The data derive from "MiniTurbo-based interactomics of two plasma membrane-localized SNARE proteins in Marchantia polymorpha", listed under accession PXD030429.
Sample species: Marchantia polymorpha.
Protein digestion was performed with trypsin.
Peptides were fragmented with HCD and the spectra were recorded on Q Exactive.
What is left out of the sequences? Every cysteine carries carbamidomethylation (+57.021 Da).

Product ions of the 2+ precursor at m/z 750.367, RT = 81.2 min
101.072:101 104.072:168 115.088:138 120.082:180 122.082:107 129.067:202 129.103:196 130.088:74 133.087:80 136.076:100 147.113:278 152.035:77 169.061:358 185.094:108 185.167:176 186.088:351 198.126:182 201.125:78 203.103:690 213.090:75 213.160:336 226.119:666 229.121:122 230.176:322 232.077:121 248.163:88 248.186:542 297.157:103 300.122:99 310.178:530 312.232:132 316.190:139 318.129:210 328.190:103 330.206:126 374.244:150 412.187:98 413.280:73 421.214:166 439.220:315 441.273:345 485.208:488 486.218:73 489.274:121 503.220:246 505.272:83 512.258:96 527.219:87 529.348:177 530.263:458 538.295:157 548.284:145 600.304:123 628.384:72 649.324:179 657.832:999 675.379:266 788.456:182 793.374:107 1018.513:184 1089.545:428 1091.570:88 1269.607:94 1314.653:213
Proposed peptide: GQPQADDISVDNIK - 0.90
PTMs: none
Chemical formula: C62H102N18O25
Monoisotopic mass: 1498.7264 Da
Share of listed intensity explained: 32%
Bonds covered: 8 of 13
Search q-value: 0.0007
Protein match: Uncharacterized protein (MARPO_0077s0041, A0A2R6WLL1)
Taxon: Marchantia polymorpha
Observed mass: 1498.719 Da
Ions assigned:
101.072 101 immonium Q
104.072 168 unassigned
115.088 138 unassigned
120.082 180 unassigned
122.082 107 unassigned
129.067 202 unassigned
129.103 196 y1-H2O
130.088 74 y1-NH3
133.087 80 unassigned
136.076 100 unassigned
147.113 278 y1
152.035 77 unassigned
169.061 358 b2-NH3
185.094 108 unassigned
185.167 176 unassigned
186.088 351 b2
198.126 182 unassigned
201.125 78 unassigned
203.103 690 unassigned
213.090 75 unassigned
213.160 336 unassigned
226.119 666 unassigned
229.121 122 unassigned
230.176 322 unassigned
232.077 121 unassigned
248.163 88 unassigned
248.186 542 unassigned
297.157 103 int. PQA
300.122 99 unassigned
310.178 530 unassigned
312.232 132 unassigned
316.190 139 unassigned
318.129 210 unassigned
328.190 103 unassigned
330.206 126 unassigned
374.244 150 y3
412.187 98 int. PQAD
413.280 73 unassigned
421.214 166 unassigned
439.220 315 unassigned
441.273 345 unassigned
485.208 488 unassigned
486.218 73 unassigned
489.274 121 y4
503.220 246 unassigned
505.272 83 unassigned
512.258 96 unassigned
527.219 87 unassigned
529.348 177 unassigned
530.263 458 unassigned
538.295 157 unassigned
548.284 145 unassigned
600.304 123 y11-H2O^2+
628.384 72 unassigned
649.324 179 y12-NH3^2+
657.832 999 y12^2+
675.379 266 y6
788.456 182 y7
793.374 107 unassigned
1018.513 184 y9
1089.545 428 y10
1091.570 88 unassigned
1269.607 94 unassigned
1314.653 213 y12